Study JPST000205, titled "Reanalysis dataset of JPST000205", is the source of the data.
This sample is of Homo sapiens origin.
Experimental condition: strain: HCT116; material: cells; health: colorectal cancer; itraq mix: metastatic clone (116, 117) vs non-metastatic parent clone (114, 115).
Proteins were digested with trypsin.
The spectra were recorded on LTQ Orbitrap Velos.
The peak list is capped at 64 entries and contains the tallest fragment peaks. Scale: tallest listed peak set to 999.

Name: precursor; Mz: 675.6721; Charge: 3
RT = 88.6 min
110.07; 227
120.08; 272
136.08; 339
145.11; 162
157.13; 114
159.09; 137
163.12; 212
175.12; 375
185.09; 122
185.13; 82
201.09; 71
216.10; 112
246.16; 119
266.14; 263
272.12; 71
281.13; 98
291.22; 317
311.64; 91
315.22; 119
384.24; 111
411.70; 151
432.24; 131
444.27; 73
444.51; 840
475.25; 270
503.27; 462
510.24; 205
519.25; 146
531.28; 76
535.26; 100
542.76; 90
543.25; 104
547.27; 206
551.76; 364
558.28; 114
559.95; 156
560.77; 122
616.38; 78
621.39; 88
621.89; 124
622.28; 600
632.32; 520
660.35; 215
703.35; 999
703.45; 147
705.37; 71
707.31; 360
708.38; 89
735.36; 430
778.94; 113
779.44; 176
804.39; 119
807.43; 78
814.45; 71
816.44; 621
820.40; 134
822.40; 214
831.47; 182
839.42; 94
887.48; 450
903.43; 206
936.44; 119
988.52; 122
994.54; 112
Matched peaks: 175.12 [y1], 246.16 [y2], 432.24 [y3], 503.27 [y4], 632.32 [y5], 703.35 [y6], 816.44 [y7], 887.48 [y8], 988.52 [y9], 315.22 [b2], 475.25 [b3], 622.28 [b4], 735.36 [b5], 822.40 [b6], 936.44 [b7], 558.28 [b4-CH4SO], 804.39 [b6-H2O], 157.13 [internal AI-CO], 185.13 [internal AI], 201.09 [internal AE], 216.10 [internal NT], 272.12 [internal AEA], 159.09 [imm. W]
Possible identities:
#1 (+144.10)-AVC(+57.02)M(+15.99)LSNTTAIAEAWAR (99%)
PTMs: an iTRAQ 4-plex tag on the N-terminus, carbamidomethylation on C3 and oxidation on M4
Elemental formula: C83[13C]3H141N24[15N]O27S2
Calculated monoisotopic mass: 2023.9941 Da
Precursor error: +0.2 ppm
Intensity explained: 47%
Cleavages seen: 15 of 16
Order taken from the database: A1-V2